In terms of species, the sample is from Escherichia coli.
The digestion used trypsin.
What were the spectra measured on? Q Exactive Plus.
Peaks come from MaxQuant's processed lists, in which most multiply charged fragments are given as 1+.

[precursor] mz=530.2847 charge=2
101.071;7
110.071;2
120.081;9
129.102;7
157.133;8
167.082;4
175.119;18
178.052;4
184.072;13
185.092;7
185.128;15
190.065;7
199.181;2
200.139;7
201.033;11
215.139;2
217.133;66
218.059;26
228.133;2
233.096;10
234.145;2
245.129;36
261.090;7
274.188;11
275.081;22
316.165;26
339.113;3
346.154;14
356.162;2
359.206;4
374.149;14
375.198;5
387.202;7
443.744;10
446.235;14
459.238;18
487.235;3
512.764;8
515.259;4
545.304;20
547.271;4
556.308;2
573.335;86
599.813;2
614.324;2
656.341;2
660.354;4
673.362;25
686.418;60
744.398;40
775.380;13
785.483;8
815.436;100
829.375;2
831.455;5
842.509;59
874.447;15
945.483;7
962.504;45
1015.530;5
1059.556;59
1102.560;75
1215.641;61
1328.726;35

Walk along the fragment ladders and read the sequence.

The precursor ion at m/z 530.2847 carries charge 2+, so its neutral mass is 1058.555 Da.

Stepping through the y ions from the C-terminus, beginning from water plus a proton (19.018):
y1 175.119: +156.101 = R
y3 375.198: +200.079 = a mass that would fit A + E
y4 446.235: +71.037 = A
y5 545.304: +99.069 = V
y6 673.362: +128.058 = Q
y7 744.398: +71.036 = A
y8 815.436: +71.038 = A
y9 962.504: +147.068 = F
Subtract the last y ion from the whole peptide (MH+): 97.06 = P

For the b series, read from the N-terminus and start from a proton (1.007):
b2 245.129: +244.122 = a mass that would fit F + P, or L/I + M
b3 316.165: +71.036 = A
b4 387.202: +71.037 = A
b5 515.259: +128.057 = Q
b6 614.324: +99.065 = V

Together the steps give PFAAQVA{200.079}R, with each open stretch written as its mass.

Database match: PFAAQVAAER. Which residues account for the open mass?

- AE: calculated 200.080, observed 200.079
The whole peptide comes to 1058.551 Da, against 1058.555 measured.

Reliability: 99%
What each peak is:
101.071 → imm(Q)
120.081 → imm(F)
175.119 → y1
217.133 → a2
245.129 → b2
316.165 → b3
359.206 → a4
375.198 → y3
387.202 → b4
446.235 → y4
515.259 → b5
545.304 → y5
614.324 → b6
656.341 → y6-NH3
673.362 → y6
744.398 → y7
815.436 → y8
945.483 → y9-NH3
962.504 → y9
1059.556 → precursor